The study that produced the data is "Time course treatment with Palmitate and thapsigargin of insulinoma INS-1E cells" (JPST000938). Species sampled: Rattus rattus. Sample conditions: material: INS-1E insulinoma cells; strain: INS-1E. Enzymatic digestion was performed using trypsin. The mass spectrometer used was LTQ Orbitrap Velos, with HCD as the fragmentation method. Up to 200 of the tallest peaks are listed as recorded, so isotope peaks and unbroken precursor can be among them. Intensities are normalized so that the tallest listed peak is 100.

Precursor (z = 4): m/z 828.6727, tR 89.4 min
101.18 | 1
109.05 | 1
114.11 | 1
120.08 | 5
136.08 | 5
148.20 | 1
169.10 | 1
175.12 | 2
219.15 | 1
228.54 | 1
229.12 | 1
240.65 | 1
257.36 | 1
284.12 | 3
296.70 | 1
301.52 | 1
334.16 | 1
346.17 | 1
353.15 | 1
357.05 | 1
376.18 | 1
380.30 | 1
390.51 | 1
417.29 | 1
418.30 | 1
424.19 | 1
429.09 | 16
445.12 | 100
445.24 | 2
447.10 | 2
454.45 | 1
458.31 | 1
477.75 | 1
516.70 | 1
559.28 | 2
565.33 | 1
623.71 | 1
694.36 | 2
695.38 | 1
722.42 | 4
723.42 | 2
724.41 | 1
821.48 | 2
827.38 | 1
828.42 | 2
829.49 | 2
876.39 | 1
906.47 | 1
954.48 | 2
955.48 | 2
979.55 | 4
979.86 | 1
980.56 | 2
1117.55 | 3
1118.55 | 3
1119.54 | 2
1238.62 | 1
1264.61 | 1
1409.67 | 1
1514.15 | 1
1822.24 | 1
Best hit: [+304.2054]-LM[+15.9949]EPYYFVEVQAPADC[+57.0215]VSAVYTVLAR, 90%
Monoisotopic mass: 3310.6561 Da
Precursor error: +1.7 ppm
Intensity explained: 20%
Bonds covered: 11 of 25
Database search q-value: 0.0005
Source protein: 116 kDa U5 small nuclear ribonucleoprotein component (Eftud2, F1LM66)
Position in protein: 824-849
Observed mass: 3310.662 Da
Stretches of unproven order: L1-M2, P4-Y5, V8-D15, C16-V17, S18-A19, Y21-T22, V23-A25
Assigned peaks:
- 175.12: y1
- 458.31: y4
- 722.42: y6
- 821.48: y7
- 979.55: y9
- 1238.62: y11
- 565.33: b2
- 694.36: b3
- 954.48: b5
- 1117.55: b6
- 1264.61: b7
- 136.08: immonium Y
- 114.11: reporter ion
- 723.42: y6 M+1
- 955.48: b5 M+1
- 980.56: y9 M+1
- 1118.55: b6 M+1
- 1119.54: b6 M+2